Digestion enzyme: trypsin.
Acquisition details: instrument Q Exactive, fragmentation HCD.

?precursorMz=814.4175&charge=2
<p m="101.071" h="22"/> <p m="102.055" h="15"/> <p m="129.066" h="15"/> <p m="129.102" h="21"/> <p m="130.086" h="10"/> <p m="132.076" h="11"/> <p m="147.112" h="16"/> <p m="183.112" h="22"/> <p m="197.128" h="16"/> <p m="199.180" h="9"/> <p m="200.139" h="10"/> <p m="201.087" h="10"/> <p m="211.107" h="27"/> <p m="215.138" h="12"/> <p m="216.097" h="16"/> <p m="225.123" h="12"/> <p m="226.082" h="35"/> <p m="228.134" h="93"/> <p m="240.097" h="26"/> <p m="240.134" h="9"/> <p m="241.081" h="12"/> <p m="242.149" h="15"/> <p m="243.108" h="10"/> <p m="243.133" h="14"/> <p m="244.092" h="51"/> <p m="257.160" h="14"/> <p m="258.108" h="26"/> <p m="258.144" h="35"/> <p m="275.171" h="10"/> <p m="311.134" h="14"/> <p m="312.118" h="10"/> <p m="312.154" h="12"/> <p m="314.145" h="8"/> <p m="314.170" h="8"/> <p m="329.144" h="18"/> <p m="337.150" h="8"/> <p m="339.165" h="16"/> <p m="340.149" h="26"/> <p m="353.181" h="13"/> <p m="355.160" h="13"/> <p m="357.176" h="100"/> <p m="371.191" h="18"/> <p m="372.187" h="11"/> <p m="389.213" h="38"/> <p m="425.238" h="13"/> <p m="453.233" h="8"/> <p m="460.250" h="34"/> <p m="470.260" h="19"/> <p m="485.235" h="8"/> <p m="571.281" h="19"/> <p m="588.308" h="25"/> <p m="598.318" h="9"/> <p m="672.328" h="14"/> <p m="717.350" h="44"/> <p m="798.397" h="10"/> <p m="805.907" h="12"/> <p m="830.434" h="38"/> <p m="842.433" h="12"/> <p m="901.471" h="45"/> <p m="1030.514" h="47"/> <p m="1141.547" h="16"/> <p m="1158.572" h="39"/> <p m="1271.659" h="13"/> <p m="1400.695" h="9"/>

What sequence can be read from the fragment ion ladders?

Precursor (2+) at m/z 814.4175: neutral mass 1626.820 Da.

Here is the y series, read from the C-terminus and starting from water plus a proton (19.018):
y1 147.112: +128.094 = K
y2 275.171: +128.059 = Q
y3 389.213: +114.042 = N
y4 460.250: +71.037 = A
y5 588.308: +128.058 = Q
y6 717.350: +129.042 = E
y7 830.434: +113.084 = L/I
y8 901.471: +71.037 = A
y9 1030.514: +129.043 = E
y10 1158.572: +128.058 = Q
y11 1271.659: +113.087 = L/I
y12 1400.695: +129.036 = E
Difference between MH+ and the last y ion: 227.13 = a gap that could be A + R, or L/I + N, or Q + V

b ladder from the N-terminus, baseline proton = 1.007:
b2 228.134: +227.127 = a gap that could be A + R, or L/I + N, or Q + V
b3 357.176: +129.042 = E
b4 470.260: +113.084 = L/I
b5 598.318: +128.058 = Q
b7 798.397: +200.079 = a gap that could be A + E

The steps fix [gap 227.127]ELQEALEQANQK, where a mass stands for residues that they leave open. Mass does not tell L from I, so L stands for either.

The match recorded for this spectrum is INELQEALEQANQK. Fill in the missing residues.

IN accounts for the 227.127 gap (calc. 227.127).
Whole peptide: calculated 1626.821 Da, measured 1626.820.

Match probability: 0.99
Assignments:
101.071 imm. Q
102.055 imm. E
129.102 y1-H2O+
130.086 y1-NH3+
147.112 y1+
200.139 a2+
201.087 EA internal
211.107 b2-NH3+
215.138 EL-CO internal
216.097 NE-CO internal
225.123 EL-H2O internal
226.082 NE-H2O internal
228.134 b2+
240.097 QE-H2O internal
242.149 LQ internal
243.108 NQ internal
243.133 EL internal
244.092 NE internal
257.160 y2-H2O+
258.108 QE internal
258.144 y2-NH3+
275.171 y2+
311.134 QEA-H2O internal
314.145 QAN internal
314.170 EAL internal
329.144 QEA internal
339.165 b3-H2O+
340.149 b3-NH3+
353.181 ELQ-H2O internal
357.176 b3+
371.191 ELQ internal
372.187 y3-NH3+
389.213 y3+
453.233 b4-NH3+
460.250 y4+
470.260 b4+
485.235 NELQ internal
571.281 y5-NH3+
588.308 y5+
598.318 b5+
717.350 y6+
798.397 b7+
805.907 precursor-NH3++
830.434 y7+
901.471 y8+
1030.514 y9+
1141.547 y10-NH3+
1158.572 y10+
1271.659 y11+
1400.695 y12+